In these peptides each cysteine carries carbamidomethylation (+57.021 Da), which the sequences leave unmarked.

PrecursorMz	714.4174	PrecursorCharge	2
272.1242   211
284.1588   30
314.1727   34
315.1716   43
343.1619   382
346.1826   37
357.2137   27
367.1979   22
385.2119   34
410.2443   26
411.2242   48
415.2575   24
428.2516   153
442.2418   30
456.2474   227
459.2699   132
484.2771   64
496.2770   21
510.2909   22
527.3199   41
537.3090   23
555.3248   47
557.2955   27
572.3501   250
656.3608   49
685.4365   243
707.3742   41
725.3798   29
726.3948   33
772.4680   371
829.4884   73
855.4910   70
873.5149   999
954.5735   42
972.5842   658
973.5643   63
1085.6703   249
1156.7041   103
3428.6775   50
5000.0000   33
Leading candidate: AAEALVTSILINGR, probability 50%; else AAEALVTSLLINGR, probability 50%
Peaks accounted for (first sequence):
mz,ion
873.5149,y8
972.5842,y9
343.1619,b4
772.4680,y7
572.3501,y5
1085.6703,y10
685.4365,y6
456.2474,b5
272.1242,b3
428.2516,y8-H2O++
459.2699,y4
1156.7041,y11
656.3608,b7
555.3248,y5-NH3
954.5735,y9-H2O
346.1826,y3
314.1727,EAL internal
442.2418,y4-NH3
725.3798,b8-H2O
415.2575,TSIL internal
537.3090,b6-H2O

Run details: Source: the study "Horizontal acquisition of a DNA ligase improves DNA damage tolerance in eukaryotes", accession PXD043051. Species sampled: Adineta vaga. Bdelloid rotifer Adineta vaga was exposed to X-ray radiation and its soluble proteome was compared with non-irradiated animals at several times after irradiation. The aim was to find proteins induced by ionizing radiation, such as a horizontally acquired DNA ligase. Sample conditions: material: whole animal soluble protein extract. The peptides come from proteins digested with trypsin. Data were collected on timsTOF Pro.